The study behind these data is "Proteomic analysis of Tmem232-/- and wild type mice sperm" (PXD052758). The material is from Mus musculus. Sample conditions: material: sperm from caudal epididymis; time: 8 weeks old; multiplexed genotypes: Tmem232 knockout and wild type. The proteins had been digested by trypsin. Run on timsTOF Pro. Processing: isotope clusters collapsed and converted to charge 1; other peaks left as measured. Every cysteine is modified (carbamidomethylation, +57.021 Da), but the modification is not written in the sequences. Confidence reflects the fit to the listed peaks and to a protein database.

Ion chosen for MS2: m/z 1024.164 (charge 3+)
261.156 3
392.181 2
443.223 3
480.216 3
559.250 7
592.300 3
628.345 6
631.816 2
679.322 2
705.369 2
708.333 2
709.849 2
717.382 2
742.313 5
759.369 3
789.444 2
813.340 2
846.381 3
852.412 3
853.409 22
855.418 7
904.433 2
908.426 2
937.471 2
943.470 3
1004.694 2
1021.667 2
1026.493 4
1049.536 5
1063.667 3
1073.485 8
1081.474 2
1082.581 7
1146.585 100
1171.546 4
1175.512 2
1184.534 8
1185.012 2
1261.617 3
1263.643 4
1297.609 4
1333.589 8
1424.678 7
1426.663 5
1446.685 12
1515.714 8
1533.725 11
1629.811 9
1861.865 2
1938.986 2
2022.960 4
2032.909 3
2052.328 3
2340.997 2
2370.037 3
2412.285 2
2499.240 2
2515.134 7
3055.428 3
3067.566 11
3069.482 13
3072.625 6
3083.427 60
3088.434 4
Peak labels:
853.409 y7
1049.536 y9
1146.585 y10
1261.617 y11
1424.678 y12
261.156 b2
628.345 b6
1073.485 b10
1333.589 b12
1446.685 b13
1533.725 b14
1082.581 y10-CH4SO
1515.714 b14-H2O
392.181 internal-IYD
Putative IDs:
1) LFAPAQSQDDPYLSIYDPPVPDFTVM[+15.9949]K	very likely
Molecular formula: C142H208N30O44S; Theoretical neutral mass: 3069.4681 Da; Matched intensity: 46%; From protein: Mannose-6-phosphate isomerase (Mpi, Q924M7); Position in protein: 323-349; Neutral mass: 3069.470 Da